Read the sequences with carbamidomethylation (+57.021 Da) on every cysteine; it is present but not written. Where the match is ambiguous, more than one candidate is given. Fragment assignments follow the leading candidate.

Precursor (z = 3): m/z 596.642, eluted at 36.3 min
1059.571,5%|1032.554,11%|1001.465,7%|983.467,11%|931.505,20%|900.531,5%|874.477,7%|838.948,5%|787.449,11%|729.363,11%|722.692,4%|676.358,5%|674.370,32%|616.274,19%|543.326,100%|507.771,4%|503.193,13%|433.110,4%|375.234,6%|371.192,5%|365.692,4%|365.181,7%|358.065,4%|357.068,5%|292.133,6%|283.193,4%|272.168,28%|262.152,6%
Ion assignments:
y2	262.15
y5++	272.17
internal-EQI	371.19
y3	375.23
b4	503.19
y5	543.33
b5	616.27
y6	674.37
b6	729.36
y7	787.45
y8	874.48
y9	931.51
b9-H2O	983.47
b9	1001.47
y10	1059.57
Match: NMEQILQGSLMPALSR (99%)
Molecular formula: C75H130N22O24S2 | Protein: ATP-dependent chaperone protein ClpB (clpB, Q1D2Z9) | Protein positions: 838-853 | Species: Myxococcus xanthus

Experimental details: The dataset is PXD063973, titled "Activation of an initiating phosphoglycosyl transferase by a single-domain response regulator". Material from Myxococcus xanthus DK 1622 was analysed. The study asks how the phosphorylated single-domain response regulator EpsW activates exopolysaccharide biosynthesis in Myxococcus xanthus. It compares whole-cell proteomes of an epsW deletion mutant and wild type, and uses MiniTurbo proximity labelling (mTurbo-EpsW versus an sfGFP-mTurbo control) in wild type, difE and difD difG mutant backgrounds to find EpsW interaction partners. Sample conditions: strain: DK1622 background; material: cells. Proteins were digested with trypsin. The measurements used Orbitrap Exploris 480 as the mass spectrometer and HCD for fragmentation.